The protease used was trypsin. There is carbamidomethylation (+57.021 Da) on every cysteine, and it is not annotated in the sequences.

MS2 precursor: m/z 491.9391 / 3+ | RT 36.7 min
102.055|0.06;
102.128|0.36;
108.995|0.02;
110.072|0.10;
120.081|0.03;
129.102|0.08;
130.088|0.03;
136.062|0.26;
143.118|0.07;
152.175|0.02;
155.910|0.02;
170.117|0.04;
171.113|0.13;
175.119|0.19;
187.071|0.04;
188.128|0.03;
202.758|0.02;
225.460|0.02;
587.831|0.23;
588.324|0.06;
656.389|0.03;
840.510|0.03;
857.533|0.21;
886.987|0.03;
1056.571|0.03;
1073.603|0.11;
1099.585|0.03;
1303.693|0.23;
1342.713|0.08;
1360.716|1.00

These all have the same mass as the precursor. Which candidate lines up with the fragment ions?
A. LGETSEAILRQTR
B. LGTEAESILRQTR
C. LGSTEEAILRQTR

Answer: A, LGETSEAILRQTR.

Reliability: confident
Matched peaks:
| m/z | ion |
|---|---|
| 102.055 | immonium E |
| 143.118 | a2 |
| 171.113 | b2 |
| 175.119 | y1 |
| 187.071 | internal-GE |
| 587.831 | y10++ |
| 656.389 | y5-NH3 |
| 840.510 | y7-NH3 |
| 857.533 | y7 |
| 1056.571 | y9-NH3 |
| 1073.603 | y9 |
| 1303.693 | y11 |
| 1342.713 | y12-H2O |
| 1360.716 | y12 |